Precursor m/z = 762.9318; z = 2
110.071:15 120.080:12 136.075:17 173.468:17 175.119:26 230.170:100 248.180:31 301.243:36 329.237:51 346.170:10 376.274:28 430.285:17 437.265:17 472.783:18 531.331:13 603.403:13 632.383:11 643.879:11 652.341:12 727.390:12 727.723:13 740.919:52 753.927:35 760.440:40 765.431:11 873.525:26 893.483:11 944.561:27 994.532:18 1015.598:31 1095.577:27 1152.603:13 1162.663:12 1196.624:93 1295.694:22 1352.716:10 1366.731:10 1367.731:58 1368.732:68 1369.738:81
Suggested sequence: [TMT6plex]-VTTTQLAAFTSR, probability 99%
Mods: a TMT 6/10/11-plex tag on the N-terminus | Mass error: -1.3 ppm | Cleavages seen: 10 of 11 | From protein: GRIP domain-containing protein (CTHT_0011310, G0S0U9) | Protein positions: 413-424 | Order taken from the database: T10-S11
Assigned peaks:
- imm F, 120.08
- y1, 175.12
- tag ion, 230.17
- a1, 301.24
- b1, 329.24
- y3-NH3, 346.17
- b2, 430.29
- b3, 531.33
- b4, 632.38
- y6, 652.34
- precursor-H2O(2+), 753.93
- b5, 760.44
- y7, 765.43
- b6, 873.53
- y8, 893.48
- b7, 944.56
- y9, 994.53
- b8, 1015.60
- y10, 1095.58
- b9, 1162.66
- y11, 1196.62

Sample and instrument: Origin (species): Thermochaetoides thermophila. The protease here was trypsin. Measured on Q Exactive Plus (HCD).